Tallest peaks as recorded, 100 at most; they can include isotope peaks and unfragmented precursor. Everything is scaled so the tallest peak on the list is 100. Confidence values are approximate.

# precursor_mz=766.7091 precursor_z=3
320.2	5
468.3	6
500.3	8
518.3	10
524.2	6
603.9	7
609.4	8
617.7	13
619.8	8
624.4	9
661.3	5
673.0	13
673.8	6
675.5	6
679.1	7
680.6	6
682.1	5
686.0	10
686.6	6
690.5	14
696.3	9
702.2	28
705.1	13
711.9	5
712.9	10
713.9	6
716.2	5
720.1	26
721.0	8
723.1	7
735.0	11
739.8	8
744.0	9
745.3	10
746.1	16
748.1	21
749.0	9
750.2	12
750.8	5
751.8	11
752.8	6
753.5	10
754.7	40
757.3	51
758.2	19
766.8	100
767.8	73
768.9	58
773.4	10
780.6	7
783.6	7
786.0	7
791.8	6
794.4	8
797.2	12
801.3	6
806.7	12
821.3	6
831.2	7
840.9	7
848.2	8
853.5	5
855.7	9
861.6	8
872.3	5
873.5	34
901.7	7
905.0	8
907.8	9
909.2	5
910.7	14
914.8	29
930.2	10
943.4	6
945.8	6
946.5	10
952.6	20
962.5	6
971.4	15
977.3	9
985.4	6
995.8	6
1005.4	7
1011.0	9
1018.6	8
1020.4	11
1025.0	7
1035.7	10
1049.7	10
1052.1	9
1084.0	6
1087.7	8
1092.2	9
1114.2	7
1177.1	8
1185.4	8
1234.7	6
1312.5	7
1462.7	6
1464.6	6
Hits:
  LSKNQYNGIDTDASTISDDLK, 99%
Calculated mass: 2297.1023 Da
Intensity explained: 9%
Protein match: dTDP-glucose 4,6-dehydratase (rfbB, A0A4P9C7T4)
Residues: 279-299
Order not shown by the fragments: L1-S2, K3-I9, D10-T11, A13-S14, I16-S17, D19-K21
Peak labels:
754.7 → b14^2
690.5 → y6
1049.7 → y19^2
773.4 → y7-H2O
1018.6 → b9
905.0 → b17^2
675.5 → b12^2
1234.7 → b11
962.5 → b18^2

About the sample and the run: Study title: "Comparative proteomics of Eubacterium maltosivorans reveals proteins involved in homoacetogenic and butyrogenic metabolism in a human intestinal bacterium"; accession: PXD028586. Organism of origin: Eubacterium maltosivorans. Cells harvested at late exponential phase; in-stage-tip preparation with DTT reduction, acrylamide alkylation, on-tip trypsin digestion on C18 membranes; nanoLC-MS/MS on an LTQ-Orbitrap XL. Sample conditions: material: cells; time: late exponential phase. The peptides come from proteins digested with trypsin. Fragmentation by CID. Fragment tolerance: 0.5 m/z.